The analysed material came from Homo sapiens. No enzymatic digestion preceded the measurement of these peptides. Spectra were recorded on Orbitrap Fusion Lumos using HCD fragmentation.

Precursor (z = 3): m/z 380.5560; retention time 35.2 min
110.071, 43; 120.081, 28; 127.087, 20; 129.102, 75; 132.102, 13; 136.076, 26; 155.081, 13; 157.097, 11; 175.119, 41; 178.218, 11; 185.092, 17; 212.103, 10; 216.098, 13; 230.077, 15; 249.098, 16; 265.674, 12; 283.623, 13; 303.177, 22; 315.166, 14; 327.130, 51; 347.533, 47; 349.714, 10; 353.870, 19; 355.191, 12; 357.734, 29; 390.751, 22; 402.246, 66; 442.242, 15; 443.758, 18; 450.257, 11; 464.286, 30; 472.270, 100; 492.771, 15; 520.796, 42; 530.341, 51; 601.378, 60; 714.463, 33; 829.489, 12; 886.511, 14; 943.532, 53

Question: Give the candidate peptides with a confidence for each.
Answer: VPGGDLAKVQR - 99%

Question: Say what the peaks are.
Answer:
472.270	y9^2+
402.246	y3
601.378	y5
943.532	y9
530.341	y4
327.130	int(PGGD)
347.533	y10^3+
520.796	y10^2+
175.119	y1
714.463	y6
357.734	y6^2+
303.177	y2
127.087	int(PG-28)
443.758	y8^2+
230.077	int(GGD)
886.511	y8
155.081	int(PG)
829.489	y7
265.674	y4^2+
212.103	int(PGG)